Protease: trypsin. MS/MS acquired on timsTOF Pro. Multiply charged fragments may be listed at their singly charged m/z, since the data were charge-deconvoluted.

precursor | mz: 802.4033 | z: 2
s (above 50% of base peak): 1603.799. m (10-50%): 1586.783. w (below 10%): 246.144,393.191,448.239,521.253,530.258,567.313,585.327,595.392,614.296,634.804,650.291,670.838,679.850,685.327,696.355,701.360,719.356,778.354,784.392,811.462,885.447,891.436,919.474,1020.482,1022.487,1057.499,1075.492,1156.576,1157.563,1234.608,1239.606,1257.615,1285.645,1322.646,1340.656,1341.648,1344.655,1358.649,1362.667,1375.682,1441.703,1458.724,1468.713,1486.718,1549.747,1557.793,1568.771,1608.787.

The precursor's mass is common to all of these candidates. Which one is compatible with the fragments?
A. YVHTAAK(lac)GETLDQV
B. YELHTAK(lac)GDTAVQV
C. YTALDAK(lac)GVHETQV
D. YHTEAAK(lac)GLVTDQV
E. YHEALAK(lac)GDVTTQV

Answer: E

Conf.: 0.90
Fragment assignments: 1603.799 prec; 1486.718 b13; 1468.713 b13-H2O; 885.447 b7; 1341.648 b12-NH3; 685.327 b6; 1285.645 y12-H2O; 1156.576 b10; 719.356 y7; 614.296 b5; 1057.499 b9; 448.239 y4; 1257.615 b11; 919.474 y8; 701.360 y7-H2O; 1358.649 b12; 1458.724 a13; 1239.606 b11-H2O; 670.838 b12-H2O++; 246.144 y2; 1340.656 b12-H2O